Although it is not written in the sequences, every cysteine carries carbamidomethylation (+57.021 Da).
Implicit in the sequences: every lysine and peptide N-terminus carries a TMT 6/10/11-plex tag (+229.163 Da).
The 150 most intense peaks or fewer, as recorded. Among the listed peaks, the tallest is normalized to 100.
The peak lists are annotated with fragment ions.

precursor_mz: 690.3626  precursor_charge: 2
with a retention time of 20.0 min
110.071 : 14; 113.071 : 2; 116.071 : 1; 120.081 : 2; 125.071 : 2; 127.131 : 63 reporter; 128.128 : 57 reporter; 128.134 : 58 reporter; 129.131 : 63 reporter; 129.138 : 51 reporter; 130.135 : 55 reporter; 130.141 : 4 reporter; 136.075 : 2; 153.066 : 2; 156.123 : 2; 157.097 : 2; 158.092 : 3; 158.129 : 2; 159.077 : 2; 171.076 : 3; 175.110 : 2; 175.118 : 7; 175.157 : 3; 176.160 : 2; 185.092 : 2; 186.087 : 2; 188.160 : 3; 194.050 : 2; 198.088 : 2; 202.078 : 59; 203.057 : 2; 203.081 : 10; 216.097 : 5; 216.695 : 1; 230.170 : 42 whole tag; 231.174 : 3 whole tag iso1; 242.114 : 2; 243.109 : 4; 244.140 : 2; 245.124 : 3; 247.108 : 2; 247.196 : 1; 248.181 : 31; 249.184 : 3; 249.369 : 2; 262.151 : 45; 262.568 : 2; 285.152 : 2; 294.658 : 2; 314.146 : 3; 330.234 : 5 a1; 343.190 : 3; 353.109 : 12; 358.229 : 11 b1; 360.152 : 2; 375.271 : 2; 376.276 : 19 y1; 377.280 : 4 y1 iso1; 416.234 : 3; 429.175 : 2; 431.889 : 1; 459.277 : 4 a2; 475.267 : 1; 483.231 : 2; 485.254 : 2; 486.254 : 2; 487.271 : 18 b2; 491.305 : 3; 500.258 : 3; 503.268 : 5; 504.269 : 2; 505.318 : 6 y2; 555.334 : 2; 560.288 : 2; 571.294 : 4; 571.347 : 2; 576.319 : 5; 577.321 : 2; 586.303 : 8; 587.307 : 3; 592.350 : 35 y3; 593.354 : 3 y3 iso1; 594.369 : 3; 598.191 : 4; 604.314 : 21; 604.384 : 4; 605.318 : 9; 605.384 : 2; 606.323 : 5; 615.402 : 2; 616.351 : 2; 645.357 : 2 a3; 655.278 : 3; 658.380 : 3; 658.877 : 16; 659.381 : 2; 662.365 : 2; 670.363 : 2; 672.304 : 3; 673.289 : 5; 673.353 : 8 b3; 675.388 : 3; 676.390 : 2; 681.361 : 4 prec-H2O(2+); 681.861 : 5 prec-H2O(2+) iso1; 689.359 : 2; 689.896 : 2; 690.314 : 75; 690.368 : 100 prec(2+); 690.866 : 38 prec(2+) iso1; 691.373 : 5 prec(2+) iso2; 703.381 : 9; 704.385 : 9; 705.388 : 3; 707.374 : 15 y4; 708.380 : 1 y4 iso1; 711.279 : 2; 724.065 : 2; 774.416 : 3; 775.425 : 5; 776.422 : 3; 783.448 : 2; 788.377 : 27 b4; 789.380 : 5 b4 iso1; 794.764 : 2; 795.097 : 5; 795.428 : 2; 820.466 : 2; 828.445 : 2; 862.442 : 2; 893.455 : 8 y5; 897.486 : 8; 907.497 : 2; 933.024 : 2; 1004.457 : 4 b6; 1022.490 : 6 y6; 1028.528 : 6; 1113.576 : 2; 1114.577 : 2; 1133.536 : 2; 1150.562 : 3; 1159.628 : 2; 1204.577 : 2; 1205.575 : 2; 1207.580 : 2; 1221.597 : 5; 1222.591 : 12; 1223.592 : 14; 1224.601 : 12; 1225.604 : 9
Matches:
- QEWN(deam)SEK - 0.99
Modifications: deamidation on N4; Elemental formula: C55[13C]8H96N12[15N]2O20; Monoisotopic mass: 1378.7134 Da; Error: -2.0 ppm; Matched intensity: 54%; Backbone bonds with an ion: 6 of 6; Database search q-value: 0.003; Measured neutral mass: 1378.711 Da; Residues the ladder does not order: none

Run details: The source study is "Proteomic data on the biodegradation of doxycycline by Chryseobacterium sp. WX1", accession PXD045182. Species sampled: Chryseobacterium sp. P567. Proteins were digested with trypsin. Tandem mass spectra were obtained on Orbitrap Exploris 480 by means of HCD fragmentation.